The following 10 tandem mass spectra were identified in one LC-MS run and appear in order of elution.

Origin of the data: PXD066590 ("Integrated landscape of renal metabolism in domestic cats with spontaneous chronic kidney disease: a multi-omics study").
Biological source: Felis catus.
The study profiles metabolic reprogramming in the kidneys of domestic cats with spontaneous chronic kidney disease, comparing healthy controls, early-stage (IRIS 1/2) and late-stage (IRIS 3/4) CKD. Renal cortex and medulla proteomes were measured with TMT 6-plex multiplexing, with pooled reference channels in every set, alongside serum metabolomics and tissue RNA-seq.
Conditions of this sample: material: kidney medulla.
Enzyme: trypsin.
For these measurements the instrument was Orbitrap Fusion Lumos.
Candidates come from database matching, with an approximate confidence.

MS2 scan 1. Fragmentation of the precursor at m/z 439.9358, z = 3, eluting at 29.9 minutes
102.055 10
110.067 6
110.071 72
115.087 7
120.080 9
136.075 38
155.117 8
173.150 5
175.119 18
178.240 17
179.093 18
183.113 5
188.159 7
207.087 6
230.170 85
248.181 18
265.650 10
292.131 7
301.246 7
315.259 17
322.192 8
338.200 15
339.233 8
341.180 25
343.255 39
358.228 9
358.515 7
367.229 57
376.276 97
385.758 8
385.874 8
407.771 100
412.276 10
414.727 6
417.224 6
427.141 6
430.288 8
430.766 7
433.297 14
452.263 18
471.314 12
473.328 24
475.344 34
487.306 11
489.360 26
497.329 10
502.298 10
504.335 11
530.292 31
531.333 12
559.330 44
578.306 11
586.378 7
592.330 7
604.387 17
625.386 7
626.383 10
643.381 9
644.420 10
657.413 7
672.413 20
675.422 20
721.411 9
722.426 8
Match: [+229.1629]-HYLAEVK[+229.1629] (98%)
Ions assigned:
m/z 102.055: imm E
m/z 110.071: imm H
m/z 136.075: imm Y
m/z 230.170: tag ion
m/z 265.650: b2++
m/z 322.192: b3++
m/z 339.233: a1
m/z 367.229: b1
m/z 376.276: y1
m/z 475.344: y2
m/z 502.298: a2
m/z 530.292: b2
m/z 586.378: y3-H2O
m/z 604.387: y3
m/z 643.381: b3
m/z 657.413: y4-H2O
m/z 675.422: y4

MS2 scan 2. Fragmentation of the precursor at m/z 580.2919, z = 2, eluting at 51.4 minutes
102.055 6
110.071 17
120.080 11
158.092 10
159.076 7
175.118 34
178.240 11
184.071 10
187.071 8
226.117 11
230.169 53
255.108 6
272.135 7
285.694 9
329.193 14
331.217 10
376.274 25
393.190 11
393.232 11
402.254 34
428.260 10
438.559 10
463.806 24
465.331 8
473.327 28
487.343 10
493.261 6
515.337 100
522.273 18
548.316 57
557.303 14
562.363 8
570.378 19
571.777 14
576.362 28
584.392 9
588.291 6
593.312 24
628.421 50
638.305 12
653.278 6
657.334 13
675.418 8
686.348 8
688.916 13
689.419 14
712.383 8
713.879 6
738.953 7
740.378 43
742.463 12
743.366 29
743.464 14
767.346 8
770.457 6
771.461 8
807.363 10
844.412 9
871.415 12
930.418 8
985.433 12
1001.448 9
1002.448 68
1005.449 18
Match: [+229.1629]-YEAFMNR (99%)
Ions assigned:
m/z 102.055: imm E
m/z 120.080: imm F
m/z 158.092: y1-NH3
m/z 175.118: y1
m/z 230.169: tag ion
m/z 272.135: y2-NH3
m/z 393.232: b1
m/z 522.273: b2
m/z 571.777: precursor-NH3++
m/z 593.312: b3
m/z 638.305: y5
m/z 712.383: a4
m/z 740.378: b4
m/z 767.346: y6
m/z 871.415: b5

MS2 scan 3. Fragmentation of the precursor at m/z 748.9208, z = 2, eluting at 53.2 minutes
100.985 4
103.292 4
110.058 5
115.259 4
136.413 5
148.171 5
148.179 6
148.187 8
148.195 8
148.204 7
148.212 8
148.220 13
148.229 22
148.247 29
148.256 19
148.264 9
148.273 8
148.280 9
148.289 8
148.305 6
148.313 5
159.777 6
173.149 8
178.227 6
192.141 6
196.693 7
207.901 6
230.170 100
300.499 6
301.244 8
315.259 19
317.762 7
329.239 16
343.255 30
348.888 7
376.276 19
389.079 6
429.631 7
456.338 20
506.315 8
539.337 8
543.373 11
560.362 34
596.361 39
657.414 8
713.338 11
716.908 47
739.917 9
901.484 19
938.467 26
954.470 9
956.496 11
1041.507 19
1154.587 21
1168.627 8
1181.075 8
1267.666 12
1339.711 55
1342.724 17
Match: [+229.1629]-IISNEDGYK[+229.1629] (99%)
Ions assigned:
m/z 230.170: tag ion
m/z 315.259: a1
m/z 343.255: b1
m/z 376.276: y1
m/z 456.338: b2
m/z 539.337: y2
m/z 543.373: b3
m/z 596.361: y3
m/z 657.414: b4
m/z 739.917: precursor-H2O++
m/z 901.484: b6
m/z 954.470: y6
m/z 1041.507: y7
m/z 1154.587: y8

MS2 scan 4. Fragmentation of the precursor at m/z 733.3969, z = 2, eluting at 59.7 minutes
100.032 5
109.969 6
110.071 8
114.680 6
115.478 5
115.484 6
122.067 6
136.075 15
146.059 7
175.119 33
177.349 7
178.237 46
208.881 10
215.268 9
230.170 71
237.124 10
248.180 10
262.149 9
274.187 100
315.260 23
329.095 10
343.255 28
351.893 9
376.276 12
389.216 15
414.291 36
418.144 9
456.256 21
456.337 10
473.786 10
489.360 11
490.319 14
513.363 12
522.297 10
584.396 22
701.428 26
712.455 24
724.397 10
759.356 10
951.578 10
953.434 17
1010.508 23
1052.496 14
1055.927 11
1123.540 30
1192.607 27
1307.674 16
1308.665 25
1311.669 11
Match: [+229.1629]-IAVAQYSDDVR (99%)
Ions assigned:
m/z 136.075: imm Y
m/z 175.119: y1
m/z 230.170: tag ion
m/z 274.187: y2
m/z 315.260: a1
m/z 343.255: b1
m/z 389.216: y3
m/z 414.291: b2
m/z 513.363: b3
m/z 584.396: b4
m/z 712.455: b5
m/z 724.397: precursor-H2O++
m/z 953.434: y8
m/z 1052.496: y9
m/z 1123.540: y10
m/z 1192.607: b9

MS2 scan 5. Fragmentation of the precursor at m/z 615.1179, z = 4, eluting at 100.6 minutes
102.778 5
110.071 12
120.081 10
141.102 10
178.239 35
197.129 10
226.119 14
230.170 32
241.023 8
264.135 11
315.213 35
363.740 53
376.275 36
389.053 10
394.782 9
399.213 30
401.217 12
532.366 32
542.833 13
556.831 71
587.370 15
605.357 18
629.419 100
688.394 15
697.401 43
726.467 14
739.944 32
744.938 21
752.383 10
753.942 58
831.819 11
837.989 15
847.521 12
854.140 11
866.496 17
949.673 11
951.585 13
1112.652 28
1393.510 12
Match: [+229.1629]-MEK[+229.1629]PPAPPSLPAGPPGVK[+229.1629] (99%)
Ions assigned:
m/z 226.119: int(PAG)
m/z 230.170: tag ion
m/z 315.213: y4++
m/z 363.740: y5++
m/z 376.275: y1
m/z 532.366: y3
m/z 556.831: b6++
m/z 605.357: b7++
m/z 629.419: y4
m/z 688.394: b9-H2O++
m/z 697.401: b9++
m/z 726.467: y5
m/z 744.938: b10-H2O++
m/z 753.942: b10++
m/z 837.989: b12++
m/z 866.496: b13++
m/z 951.585: y8
m/z 1112.652: b6

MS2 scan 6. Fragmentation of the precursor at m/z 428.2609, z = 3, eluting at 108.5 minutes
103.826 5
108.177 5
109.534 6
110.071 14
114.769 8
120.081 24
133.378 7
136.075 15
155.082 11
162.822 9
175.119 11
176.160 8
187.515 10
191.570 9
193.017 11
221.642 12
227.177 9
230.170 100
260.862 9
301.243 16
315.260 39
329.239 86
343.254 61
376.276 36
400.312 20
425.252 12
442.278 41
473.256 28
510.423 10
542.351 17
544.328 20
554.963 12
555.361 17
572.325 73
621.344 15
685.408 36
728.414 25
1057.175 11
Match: [+229.1629]-VNVADLPGLR (98%)
Ions assigned:
m/z 175.119: y1
m/z 221.642: y4++
m/z 230.170: tag ion
m/z 301.243: a1
m/z 329.239: b1
m/z 425.252: y4-NH3
m/z 442.278: y4
m/z 542.351: b3
m/z 555.361: y5
m/z 728.414: b5

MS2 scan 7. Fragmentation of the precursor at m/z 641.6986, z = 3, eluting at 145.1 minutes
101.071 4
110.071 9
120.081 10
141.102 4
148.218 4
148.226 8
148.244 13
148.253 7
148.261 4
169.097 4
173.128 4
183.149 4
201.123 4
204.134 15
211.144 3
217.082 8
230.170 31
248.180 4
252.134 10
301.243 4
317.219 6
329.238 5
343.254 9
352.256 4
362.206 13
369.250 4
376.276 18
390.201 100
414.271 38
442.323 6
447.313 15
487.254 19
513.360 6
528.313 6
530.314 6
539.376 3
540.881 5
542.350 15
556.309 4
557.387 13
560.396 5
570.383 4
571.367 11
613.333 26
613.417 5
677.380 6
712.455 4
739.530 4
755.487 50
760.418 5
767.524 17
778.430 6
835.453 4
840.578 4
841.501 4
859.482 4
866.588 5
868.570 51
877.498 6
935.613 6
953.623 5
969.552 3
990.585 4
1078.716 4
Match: [+229.1629]-NSVFTVLDEEIAK[+229.1629] (90%)
Ions assigned:
m/z 120.081: imm F
m/z 230.170: tag ion
m/z 376.276: y1
m/z 447.313: y2
m/z 530.314: b3
m/z 560.396: y3
m/z 677.380: b4
m/z 760.418: b5-H2O
m/z 778.430: b5
m/z 859.482: b6-H2O
m/z 877.498: b6
m/z 990.585: b7

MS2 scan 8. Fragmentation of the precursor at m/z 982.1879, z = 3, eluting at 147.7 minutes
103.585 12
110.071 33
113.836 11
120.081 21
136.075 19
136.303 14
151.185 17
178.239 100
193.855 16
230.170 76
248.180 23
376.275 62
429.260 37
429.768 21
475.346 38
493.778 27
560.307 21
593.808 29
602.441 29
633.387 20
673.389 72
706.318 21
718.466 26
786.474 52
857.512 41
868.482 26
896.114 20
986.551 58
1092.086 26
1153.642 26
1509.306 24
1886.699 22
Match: [+229.1629]-GC[+57.0215]LLIAEMSSAGSLATGNYTTAAVK[+229.1629] (90%)
Ions assigned:
m/z 136.075: imm Y
m/z 230.170: tag ion
m/z 376.275: y1
m/z 475.346: y2
m/z 560.307: b3
m/z 673.389: b4
m/z 718.466: y5
m/z 786.474: b5
m/z 857.512: b6
m/z 986.551: b7
m/z 1153.642: y9

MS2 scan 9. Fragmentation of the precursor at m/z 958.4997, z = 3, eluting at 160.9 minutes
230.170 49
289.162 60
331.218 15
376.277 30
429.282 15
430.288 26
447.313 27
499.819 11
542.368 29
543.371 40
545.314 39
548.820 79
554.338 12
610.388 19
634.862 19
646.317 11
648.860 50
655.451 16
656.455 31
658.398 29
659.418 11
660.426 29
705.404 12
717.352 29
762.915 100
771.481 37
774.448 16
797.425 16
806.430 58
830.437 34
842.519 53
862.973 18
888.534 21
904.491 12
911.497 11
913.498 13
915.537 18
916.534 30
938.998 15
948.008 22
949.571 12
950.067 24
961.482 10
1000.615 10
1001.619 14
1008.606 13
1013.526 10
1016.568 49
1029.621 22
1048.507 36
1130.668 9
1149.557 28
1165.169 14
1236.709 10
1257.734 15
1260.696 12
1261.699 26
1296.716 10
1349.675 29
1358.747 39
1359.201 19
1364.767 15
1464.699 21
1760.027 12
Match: [+229.1629]-GALRPGSLDAEIDSLTSMLAELDGGR (90%)
Ions assigned:
m/z 230.170: tag ion
m/z 289.162: y3
m/z 548.820: b9++
m/z 610.388: b4-NH3
m/z 646.317: y6
m/z 648.860: b11++
m/z 705.404: b12++
m/z 717.352: y7
m/z 762.915: b13++
m/z 797.425: b14-H2O++
m/z 806.430: b14++
m/z 830.437: y8
m/z 862.973: b15++
m/z 904.491: b16-H2O++
m/z 913.498: b16++
m/z 948.008: b17-H2O++
m/z 961.482: y9
m/z 1013.526: b18-H2O++
m/z 1048.507: y10
m/z 1149.557: y11
m/z 1296.716: b11
m/z 1349.675: y13
m/z 1464.699: y14

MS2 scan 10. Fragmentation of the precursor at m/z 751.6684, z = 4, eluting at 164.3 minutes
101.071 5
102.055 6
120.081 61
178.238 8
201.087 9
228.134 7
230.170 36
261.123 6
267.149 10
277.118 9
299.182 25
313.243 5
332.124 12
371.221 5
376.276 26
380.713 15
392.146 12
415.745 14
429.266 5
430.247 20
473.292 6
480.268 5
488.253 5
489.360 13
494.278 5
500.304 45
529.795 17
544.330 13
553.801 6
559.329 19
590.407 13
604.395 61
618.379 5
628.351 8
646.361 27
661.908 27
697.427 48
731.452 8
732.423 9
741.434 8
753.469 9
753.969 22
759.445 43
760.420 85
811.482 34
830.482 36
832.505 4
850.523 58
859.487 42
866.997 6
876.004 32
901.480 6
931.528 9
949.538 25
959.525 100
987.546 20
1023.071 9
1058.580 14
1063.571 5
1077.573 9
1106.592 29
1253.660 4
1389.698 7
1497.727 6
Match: [+229.1629]-TLDSLAEFFEDLADK[+229.1629]PYTLK[+229.1629] (99%)
Ions assigned:
m/z 102.055: imm E
m/z 120.081: imm F
m/z 201.087: int(AE)
m/z 230.170: tag ion
m/z 261.123: int(PY)
m/z 277.118: int(EF)
m/z 376.276: y1
m/z 392.146: int(FED)
m/z 473.292: int(DK[+229.1629])
m/z 489.360: y2
m/z 544.330: int(ADK[+229.1629])
m/z 559.329: b3
m/z 590.407: y3
m/z 604.395: y6++
m/z 618.379: int(K[+229.1629]PY)
m/z 628.351: b4-H2O
m/z 646.361: b4
m/z 661.908: y7++
m/z 697.427: y8++
m/z 731.452: a5
m/z 741.434: b5-H2O
m/z 753.469: y4
m/z 753.969: y9++
m/z 759.445: b5
m/z 811.482: y10++
m/z 830.482: b6
m/z 850.523: y5
m/z 866.997: y11-H2O++
m/z 876.004: y11++
m/z 931.528: a7
m/z 949.538: y12++
m/z 959.525: b7
m/z 1023.071: y13++
m/z 1077.573: b15++
m/z 1106.592: b8
m/z 1253.660: b9
m/z 1497.727: b11